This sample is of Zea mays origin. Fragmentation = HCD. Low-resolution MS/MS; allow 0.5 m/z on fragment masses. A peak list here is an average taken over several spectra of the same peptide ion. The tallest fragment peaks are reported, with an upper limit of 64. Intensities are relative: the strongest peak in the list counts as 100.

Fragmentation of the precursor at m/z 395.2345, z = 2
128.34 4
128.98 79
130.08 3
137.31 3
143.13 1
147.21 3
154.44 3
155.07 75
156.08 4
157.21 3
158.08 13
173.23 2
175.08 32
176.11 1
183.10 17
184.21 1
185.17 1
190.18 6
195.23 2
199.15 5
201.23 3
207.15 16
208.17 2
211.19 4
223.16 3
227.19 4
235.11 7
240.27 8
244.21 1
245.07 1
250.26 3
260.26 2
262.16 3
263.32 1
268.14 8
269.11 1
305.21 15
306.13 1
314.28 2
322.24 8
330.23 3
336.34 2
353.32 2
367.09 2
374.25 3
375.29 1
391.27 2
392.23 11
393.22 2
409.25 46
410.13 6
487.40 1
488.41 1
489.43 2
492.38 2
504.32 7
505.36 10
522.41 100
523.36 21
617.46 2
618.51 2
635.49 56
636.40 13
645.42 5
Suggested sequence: GPILSFR
P(correct): 99%
Bond coverage: 5 of 6 | Protein match: Isoamylase SU1, chloroplastic (SU1, O22637) | Protein's organism: Zea mays
Annotation: b(2) 155.07, y(1)-NH3 158.08, y(1) 175.08, a(3) 240.27, b(3)-H2O 250.26, b(3) 268.14, y(2)-NH3 305.21, y(2) 322.24, y(3)-H2O 391.27, y(3)-NH3 392.23, y(3)-NH3 iso1 393.22, y(3) 409.25, y(3) iso1 410.13, y(4)-H2O 504.32, y(4)-NH3 505.36, y(4) 522.41, y(4) iso1 523.36, y(5)-H2O 617.46, y(5) 635.49, y(5) iso1 636.40